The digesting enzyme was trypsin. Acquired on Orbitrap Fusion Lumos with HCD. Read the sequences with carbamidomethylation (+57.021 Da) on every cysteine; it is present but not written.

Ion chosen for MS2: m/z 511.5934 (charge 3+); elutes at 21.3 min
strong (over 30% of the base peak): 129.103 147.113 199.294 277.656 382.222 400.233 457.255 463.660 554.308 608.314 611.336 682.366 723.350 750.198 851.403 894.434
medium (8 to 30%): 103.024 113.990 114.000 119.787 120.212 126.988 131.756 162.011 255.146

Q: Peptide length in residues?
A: Residue count: 16.

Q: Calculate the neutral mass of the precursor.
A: Mass (neutral) 1531.758 Da, computed as (m/z − 1.00728) × 3.

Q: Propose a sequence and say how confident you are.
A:
1. RGPAPQ[+0.9840]DQAGPGGAPR (0.95)

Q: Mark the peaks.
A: y4+ = 400.233, y5+ = 457.255, y6+ = 554.308, y6++ = 277.656, y7+ = 611.336, y8+ = 682.366, b4+ = 382.222, b6+ = 608.314, b7+ = 723.350, b8+ = 851.403, y2-NH3+ = 255.146

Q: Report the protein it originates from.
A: Putative lipid scramblase CLPTM1 (CLPTM1, O96005), residues 75 to 90.

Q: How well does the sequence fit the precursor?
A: theoretical_mz=511.5903; error=+6.0 ppm.

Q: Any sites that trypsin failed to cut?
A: Uncut after R1; total 1.